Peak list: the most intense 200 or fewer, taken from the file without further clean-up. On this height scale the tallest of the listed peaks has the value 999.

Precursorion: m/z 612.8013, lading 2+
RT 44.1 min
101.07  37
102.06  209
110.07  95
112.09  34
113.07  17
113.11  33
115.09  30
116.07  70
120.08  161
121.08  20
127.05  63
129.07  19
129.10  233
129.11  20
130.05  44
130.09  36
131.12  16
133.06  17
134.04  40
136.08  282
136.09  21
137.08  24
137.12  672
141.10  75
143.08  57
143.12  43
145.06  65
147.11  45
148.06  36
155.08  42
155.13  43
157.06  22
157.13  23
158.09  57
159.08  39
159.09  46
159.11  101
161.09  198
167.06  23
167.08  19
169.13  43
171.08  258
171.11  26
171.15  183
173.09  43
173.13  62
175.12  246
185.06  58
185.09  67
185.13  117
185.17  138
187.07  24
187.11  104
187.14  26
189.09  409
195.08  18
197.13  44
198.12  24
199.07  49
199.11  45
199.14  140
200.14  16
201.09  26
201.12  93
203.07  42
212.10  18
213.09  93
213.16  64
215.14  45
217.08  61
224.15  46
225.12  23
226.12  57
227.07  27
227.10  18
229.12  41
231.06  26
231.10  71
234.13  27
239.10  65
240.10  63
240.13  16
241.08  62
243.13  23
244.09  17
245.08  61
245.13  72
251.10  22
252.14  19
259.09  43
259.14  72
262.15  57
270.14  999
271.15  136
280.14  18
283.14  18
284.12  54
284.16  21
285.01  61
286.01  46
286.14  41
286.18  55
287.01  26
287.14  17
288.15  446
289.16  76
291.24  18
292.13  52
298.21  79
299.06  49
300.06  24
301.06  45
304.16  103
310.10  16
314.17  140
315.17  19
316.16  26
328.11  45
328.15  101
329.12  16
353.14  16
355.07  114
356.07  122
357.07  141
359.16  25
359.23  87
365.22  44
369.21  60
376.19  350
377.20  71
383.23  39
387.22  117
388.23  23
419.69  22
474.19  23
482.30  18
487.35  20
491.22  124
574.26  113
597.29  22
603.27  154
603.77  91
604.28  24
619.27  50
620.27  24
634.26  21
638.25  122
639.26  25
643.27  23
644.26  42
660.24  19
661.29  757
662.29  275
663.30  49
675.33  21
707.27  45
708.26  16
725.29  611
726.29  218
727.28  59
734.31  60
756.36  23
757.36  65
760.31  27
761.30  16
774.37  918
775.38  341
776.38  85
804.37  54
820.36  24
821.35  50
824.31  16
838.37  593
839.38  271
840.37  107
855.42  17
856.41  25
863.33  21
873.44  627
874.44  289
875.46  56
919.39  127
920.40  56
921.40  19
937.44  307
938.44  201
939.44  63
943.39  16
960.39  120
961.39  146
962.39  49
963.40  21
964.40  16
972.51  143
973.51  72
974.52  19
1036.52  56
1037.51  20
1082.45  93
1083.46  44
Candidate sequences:
- TSVVLSM[Oxidation]DNSR (confidence 0.99)
Modifications: oxidation on M7
Elemental formula: C48H85N15O20S
Matched intensity: 55%
Bonds covered: 9 of 10
Order not shown by the fragments: T1-S2
Explained peaks: 270.14 is b(3)-H2O | 774.37 is y(7)-CH4SO | 661.29 is y(6)-CH4SO | 873.44 is y(8)-CH4SO | 725.29 is y(6) | 838.37 is y(7) | 288.15 is b(3) | 189.09 is b(2) | 376.19 is y(3) | 775.38 is y(7)-CH4SO 13C | 937.44 is y(8) | 874.44 is y(8)-CH4SO 13C | 662.29 is y(6)-CH4SO 13C | 839.38 is y(7) 13C | 171.08 is b(2)-H2O | 175.12 is y(1) | 726.29 is y(6) 13C | 938.44 is y(8) 13C | 161.09 is a(2) | 972.51 is y(9)-CH4SO | 271.15 is b(3)-H2O 13C | 491.22 is y(4) | 638.25 is y(5) | 387.22 is b(4) | 574.26 is y(5)-CH4SO | 840.37 is y(7) 13C2 | 359.23 is a(4) | 776.38 is y(7)-CH4SO 13C2 | 289.16 is b(3) 13C | 245.13 is y(2)-NH3 | 973.51 is y(9)-CH4SO 13C | 377.20 is y(3) 13C | 939.44 is y(8) 13C2 | 369.21 is b(4)-H2O | 158.09 is y(1)-NH3 | 262.15 is y(2) | 286.18 is SVV internal | 821.35 is y(7)-NH3 | 663.30 is y(6)-CH4SO 13C2 | 707.27 is y(6)-H2O | 112.09 is imm. R-NH3 | 359.16 is y(3)-NH3 | 639.26 is y(5) 13C | 820.36 is y(7)-H2O | 474.19 is y(4)-NH3 | 388.23 is b(4) 13C | 419.69 is y(7)(2+) | 974.52 is y(9)-CH4SO 13C2 | 482.30 is b(5)-H2O | 708.26 is y(6)-NH3

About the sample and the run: The sample was sourced from Homo sapiens. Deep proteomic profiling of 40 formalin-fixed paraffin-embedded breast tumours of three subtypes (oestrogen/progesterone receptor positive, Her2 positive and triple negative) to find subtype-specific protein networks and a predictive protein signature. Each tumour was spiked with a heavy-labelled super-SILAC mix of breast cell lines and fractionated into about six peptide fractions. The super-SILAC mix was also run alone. Sample conditions: material: breast tumour tissue (FFPE) spiked with super-SILAC mix. Fragmentation = HCD.